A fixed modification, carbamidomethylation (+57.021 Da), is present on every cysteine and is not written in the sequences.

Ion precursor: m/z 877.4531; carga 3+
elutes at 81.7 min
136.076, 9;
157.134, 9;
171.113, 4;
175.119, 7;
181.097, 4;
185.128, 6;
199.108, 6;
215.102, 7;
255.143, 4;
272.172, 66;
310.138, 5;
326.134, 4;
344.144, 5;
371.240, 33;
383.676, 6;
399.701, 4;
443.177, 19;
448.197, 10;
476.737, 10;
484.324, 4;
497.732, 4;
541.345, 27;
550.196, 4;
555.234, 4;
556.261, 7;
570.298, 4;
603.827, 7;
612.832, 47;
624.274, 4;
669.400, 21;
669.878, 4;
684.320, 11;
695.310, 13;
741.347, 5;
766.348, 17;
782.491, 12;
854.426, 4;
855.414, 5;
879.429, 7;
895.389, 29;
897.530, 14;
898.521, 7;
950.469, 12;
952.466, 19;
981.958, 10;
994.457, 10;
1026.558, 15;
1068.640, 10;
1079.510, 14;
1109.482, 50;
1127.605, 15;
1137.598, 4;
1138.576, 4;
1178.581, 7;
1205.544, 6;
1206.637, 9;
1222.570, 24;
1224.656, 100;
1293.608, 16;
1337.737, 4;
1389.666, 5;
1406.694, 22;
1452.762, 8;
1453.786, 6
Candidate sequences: {"AIPPNNSNAAEVDLPTEDLQGLVPR": "confident"}
Elemental formula: C113H184N32O40; Theoretical neutral mass: 2629.3348 Da; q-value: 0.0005; From protein: Coagulation factor XIII A chain (F13a1, A6J7C8)
What each peak is:
1224.656 → y11
272.172 → y2
612.832 → y11²⁺
371.240 → y3
541.345 → y5
1406.694 → b14
669.400 → y6
443.177 → internal-PTED
1293.608 → b13
1127.605 → y10
1026.558 → y9
1079.510 → b11
950.469 → b10
782.491 → y7
684.320 → internal-PTEDLQ
1206.637 → y11-H2O
157.134 → a2
1452.762 → y13
603.827 → y11-H2O²⁺
175.119 → y1
879.429 → b9
1178.581 → b12
215.102 → internal-VD
556.261 → internal-PTEDL
199.108 → internal-PT
185.128 → b2
344.144 → internal-EVD
1389.666 → b14-NH3
1337.737 → y12
326.134 → internal-EVD-H2O
255.143 → y2-NH3
624.274 → internal-PPNNSN
484.324 → y4
181.097 → internal-PT-H2O
171.113 → internal-GL

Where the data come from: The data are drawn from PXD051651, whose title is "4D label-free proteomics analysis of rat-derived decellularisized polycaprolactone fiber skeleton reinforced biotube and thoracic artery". Material from Rattus norvegicus was analysed. Sample conditions: material: decellularized polycaprolactone fiber reinforced biotube. Digestion enzyme: trypsin. Instrument used: Orbitrap Fusion. Fragmentation used: HCD.